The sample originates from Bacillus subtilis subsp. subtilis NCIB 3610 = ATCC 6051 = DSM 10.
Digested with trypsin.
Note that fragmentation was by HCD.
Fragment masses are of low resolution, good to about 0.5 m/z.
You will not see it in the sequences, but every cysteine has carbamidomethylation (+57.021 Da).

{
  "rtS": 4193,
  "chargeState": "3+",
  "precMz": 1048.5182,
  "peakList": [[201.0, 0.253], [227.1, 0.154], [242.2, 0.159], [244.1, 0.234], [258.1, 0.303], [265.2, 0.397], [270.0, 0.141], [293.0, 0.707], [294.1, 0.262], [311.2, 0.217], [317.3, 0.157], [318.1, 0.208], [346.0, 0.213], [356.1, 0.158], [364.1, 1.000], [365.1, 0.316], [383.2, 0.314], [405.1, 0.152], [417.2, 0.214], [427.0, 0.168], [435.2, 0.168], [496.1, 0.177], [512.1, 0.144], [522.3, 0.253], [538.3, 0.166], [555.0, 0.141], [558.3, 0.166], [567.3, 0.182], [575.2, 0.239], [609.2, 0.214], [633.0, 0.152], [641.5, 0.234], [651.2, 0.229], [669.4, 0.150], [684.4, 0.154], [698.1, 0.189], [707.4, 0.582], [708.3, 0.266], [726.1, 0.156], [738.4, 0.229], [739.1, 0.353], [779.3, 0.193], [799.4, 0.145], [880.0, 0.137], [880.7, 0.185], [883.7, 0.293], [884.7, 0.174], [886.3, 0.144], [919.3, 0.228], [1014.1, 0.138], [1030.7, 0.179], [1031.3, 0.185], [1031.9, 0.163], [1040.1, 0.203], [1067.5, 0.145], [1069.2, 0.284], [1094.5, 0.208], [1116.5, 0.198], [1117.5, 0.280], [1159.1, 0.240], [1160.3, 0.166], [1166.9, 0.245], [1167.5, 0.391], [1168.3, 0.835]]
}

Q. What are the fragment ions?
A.
- y2, 294.1
- y5, 609.2
- y6, 708.3
- y7, 779.3
- y10, 1094.5
- y20++, 1117.5
- y21++, 1167.5
- b2, 293.0
- b3, 364.1
- a2, 265.2
- y13++ or b12++, 726.1

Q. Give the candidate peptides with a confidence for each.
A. YEAWFITTAHTEQDIKDTLTAVEDAFK
Confidence: 0.99

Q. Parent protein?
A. Glutamate-1-semialdehyde 2,1-aminomutase 2 (gsaB, P71084), residues 399 to 425.